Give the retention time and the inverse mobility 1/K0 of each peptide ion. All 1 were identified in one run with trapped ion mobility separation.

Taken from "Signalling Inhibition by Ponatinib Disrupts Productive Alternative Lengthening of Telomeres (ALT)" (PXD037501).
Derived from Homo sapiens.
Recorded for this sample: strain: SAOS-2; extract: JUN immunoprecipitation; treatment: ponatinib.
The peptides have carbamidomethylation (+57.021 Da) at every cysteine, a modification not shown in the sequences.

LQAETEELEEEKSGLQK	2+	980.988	30.3	1.131